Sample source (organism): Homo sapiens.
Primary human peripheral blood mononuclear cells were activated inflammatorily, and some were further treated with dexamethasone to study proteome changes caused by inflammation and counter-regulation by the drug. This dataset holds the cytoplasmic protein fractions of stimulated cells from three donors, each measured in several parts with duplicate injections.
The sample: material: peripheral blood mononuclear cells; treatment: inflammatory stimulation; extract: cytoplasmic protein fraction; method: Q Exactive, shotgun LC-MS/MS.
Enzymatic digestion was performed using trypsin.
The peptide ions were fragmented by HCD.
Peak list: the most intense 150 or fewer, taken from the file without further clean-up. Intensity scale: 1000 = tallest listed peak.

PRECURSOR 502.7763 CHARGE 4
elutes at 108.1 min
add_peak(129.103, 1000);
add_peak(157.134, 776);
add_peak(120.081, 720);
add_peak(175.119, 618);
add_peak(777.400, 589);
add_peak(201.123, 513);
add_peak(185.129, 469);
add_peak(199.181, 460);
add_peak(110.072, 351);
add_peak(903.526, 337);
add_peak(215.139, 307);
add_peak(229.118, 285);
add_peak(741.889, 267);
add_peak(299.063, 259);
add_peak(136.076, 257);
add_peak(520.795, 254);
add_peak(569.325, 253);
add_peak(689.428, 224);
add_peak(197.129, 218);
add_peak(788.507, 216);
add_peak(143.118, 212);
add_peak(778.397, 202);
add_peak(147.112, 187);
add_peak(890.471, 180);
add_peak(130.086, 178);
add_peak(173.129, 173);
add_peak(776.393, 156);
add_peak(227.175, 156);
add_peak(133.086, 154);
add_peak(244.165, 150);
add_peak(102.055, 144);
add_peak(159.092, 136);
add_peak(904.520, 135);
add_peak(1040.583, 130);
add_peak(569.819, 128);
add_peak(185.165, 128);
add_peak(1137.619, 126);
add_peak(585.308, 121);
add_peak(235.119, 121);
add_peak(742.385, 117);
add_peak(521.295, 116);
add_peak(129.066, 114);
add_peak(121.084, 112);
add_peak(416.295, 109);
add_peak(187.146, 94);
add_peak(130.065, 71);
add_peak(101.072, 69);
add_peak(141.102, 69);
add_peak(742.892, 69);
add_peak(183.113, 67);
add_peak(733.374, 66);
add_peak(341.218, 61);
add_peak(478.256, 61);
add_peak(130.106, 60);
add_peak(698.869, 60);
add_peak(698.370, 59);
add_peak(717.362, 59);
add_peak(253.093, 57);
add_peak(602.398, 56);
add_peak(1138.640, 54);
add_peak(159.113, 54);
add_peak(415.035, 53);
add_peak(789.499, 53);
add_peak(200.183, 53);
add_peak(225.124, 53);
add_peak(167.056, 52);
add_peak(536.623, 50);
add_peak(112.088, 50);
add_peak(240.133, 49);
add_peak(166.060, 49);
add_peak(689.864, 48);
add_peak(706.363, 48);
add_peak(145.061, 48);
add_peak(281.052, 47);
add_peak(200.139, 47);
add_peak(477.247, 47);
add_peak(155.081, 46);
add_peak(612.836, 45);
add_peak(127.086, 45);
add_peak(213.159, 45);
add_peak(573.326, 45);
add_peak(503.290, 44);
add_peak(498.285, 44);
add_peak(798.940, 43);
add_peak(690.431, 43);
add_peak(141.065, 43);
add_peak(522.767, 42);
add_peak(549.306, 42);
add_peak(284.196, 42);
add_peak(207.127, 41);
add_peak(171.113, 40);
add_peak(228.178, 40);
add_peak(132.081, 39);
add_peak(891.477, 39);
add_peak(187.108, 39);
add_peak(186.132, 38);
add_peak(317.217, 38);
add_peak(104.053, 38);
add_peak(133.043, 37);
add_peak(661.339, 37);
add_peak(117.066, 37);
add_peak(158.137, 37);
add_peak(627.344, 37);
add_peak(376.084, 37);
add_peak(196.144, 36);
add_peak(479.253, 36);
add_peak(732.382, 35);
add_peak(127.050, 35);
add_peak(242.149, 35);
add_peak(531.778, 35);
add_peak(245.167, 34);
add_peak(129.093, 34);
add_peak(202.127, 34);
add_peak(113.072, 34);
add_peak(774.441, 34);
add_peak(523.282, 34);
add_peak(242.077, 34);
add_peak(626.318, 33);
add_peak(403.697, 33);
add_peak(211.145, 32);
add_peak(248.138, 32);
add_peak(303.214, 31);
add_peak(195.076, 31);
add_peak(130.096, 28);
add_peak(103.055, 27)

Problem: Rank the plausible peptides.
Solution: ALVELSGNSPHDVSSVLKR - 99%

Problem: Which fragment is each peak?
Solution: y1 +R (175.119), y2 +K (303.214), y3 +L (416.295), y5 +SV (602.398), y6 +S (689.428), y7 +V (788.507), y8 +D (903.526), y9 +H (1040.583), y9^2 (520.795), y10 +P (1137.619), y10^2 (569.325), y11^2 +S (612.836), y13^2 +GN (698.370), y14^2 +S (741.889), b2 +AL (185.129), b3 +V (284.196), y3-17^2 (200.139), y12-17^2 (661.339), y13-17^2 (689.864), y14-17^2 (733.374), a2 (157.134), immonium E (102.055), immonium H (110.072), immonium R-17 (112.088), a2 13C (158.137), b2 13C (186.132), y9^2 13C (521.295), y6 13C (690.431), y13^2 13C (698.869), y14^2 13C (742.385), y14^2 13C2 (742.892)

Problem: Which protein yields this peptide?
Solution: GEM-interacting protein (GMIP, Q9P107), residues 607 to 625.

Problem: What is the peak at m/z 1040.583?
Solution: The ion at m/z 1040.583 is y9, corresponding to the last 9 residues (HDVSSVLKR), charge 1+.